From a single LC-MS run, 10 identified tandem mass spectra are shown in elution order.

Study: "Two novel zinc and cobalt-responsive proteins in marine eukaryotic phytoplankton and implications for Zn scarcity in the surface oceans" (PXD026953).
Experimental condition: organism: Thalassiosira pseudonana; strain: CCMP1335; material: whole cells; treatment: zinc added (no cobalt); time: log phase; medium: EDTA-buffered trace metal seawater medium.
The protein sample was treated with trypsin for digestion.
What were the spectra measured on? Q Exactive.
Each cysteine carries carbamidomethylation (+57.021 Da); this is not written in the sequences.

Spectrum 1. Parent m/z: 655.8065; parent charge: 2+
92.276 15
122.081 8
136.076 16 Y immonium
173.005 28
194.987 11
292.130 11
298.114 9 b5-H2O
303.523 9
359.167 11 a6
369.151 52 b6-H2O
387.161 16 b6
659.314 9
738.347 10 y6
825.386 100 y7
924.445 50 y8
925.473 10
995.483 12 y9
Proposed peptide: SGGGGAVSTYNNAR
How sure: 0.90
Competing matches: nothing close
Monoisotopic mass: 1309.6011 Da
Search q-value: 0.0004
Residues the ladder does not order: S1-G5, T9-R14

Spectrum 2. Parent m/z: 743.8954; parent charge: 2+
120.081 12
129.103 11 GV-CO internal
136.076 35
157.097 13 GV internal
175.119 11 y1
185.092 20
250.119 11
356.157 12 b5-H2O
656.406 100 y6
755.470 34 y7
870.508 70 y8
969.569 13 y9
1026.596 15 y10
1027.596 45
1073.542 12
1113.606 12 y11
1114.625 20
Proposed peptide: ATGGSSGVDVPIASLR
How sure: 0.90
Competing matches: nothing close
Monoisotopic mass: 1485.7787 Da
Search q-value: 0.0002
Residues the ladder does not order: A1-S5, P11-L15

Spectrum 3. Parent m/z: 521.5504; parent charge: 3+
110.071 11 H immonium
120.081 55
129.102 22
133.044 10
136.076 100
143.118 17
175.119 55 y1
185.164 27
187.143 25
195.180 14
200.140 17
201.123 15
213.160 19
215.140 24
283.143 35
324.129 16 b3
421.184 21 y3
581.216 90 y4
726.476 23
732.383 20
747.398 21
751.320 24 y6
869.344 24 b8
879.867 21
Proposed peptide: DAHMDLEGICMDR
How sure: 0.99
Competing matches: nothing close
Monoisotopic mass: 1561.6323 Da
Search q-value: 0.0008
Residues the ladder does not order: D1-H3, M4-E7, M11-D12

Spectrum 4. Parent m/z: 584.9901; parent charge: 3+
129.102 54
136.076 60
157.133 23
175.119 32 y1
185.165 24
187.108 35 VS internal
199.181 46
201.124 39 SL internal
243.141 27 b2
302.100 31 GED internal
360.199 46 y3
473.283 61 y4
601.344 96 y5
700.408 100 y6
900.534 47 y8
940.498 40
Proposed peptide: NKPLGEDVSLVQLANR
How sure: 0.90
Competing matches: nothing close
Monoisotopic mass: 1751.9530 Da
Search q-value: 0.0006
Residues the ladder does not order: N1-K2, P3-V8, S9-L10, A14-N15

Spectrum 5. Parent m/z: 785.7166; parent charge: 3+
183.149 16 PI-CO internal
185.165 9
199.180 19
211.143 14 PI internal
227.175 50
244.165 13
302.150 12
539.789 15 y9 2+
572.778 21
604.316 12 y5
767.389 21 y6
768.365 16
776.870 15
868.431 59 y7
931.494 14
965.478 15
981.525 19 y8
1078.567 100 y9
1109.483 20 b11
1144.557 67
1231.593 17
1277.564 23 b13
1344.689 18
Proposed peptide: AEQGSHVVDEGPAPITYMNALR
How sure: 0.90
Competing matches: nothing close
Monoisotopic mass: 2354.1325 Da
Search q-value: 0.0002
Residues the ladder does not order: A1-G11, P12-A13, M18-R22

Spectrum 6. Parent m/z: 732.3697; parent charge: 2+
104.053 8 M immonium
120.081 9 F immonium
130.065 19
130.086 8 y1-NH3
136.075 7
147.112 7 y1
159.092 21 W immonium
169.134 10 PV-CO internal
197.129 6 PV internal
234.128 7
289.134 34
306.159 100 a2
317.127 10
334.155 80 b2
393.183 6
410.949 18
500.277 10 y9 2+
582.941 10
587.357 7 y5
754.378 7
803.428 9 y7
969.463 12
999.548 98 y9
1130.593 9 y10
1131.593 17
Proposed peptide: WFMPVTDQNVVK
How sure: 0.90
Competing matches: nothing close
Monoisotopic mass: 1462.7279 Da
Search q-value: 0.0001
Residues the ladder does not order: W1-F2, P4-V5, T6-D7, Q8-V11

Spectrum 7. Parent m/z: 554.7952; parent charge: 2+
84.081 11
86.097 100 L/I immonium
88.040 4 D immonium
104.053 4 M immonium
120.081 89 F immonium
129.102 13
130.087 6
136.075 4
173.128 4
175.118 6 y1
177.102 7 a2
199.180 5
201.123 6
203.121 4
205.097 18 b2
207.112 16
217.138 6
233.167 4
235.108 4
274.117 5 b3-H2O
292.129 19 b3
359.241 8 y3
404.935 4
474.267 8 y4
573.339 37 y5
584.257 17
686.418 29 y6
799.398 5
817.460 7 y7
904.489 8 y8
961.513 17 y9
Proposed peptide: FGSMIVDALR
How sure: 0.99
Competing matches: nothing close
Monoisotopic mass: 1107.5747 Da
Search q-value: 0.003
Residues the ladder does not order: A8-L9

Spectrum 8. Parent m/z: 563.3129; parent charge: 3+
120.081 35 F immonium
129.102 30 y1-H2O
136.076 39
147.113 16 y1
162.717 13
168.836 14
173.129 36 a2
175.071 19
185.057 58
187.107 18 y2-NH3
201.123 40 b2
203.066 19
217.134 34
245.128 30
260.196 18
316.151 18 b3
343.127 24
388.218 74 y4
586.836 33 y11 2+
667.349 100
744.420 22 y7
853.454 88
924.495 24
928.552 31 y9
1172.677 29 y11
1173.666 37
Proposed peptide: ISDVTPFLADLKPSGK
How sure: 0.90
Competing matches: nothing close
Monoisotopic mass: 1686.9192 Da
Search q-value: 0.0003
Residues the ladder does not order: I1-S2, V4-T5, P6-F7, L8-A9, D10-K12, P13-G15

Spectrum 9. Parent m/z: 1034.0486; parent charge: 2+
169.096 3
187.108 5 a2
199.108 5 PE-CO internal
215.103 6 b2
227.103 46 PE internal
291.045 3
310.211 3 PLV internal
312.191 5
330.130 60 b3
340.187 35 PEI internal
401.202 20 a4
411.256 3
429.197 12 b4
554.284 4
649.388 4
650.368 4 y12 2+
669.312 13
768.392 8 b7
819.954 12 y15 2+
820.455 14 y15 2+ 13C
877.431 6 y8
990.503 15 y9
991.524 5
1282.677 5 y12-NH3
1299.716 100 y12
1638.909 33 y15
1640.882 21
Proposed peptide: VDDVPEIPLVLDNTLESAK
How sure: 0.90
Competing matches: nothing close
Monoisotopic mass: 2066.0783 Da
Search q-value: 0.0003
Residues the ladder does not order: V1-D2, P5-I7, P8-V10, D12-K19

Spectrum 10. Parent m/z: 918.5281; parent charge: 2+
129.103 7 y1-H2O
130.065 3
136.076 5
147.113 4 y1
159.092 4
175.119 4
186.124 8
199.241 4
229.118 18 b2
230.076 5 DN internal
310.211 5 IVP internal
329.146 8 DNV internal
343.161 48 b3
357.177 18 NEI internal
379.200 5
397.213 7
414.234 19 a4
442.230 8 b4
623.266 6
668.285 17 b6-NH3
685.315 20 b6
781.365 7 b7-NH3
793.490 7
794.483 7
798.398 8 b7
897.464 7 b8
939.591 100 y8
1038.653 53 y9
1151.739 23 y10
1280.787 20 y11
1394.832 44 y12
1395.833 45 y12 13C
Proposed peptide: IDNVNEIVPLLEQLVK
How sure: 0.99
Competing matches: nothing close
Monoisotopic mass: 1835.0404 Da
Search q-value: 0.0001
Residues the ladder does not order: I1-D2, P9-V15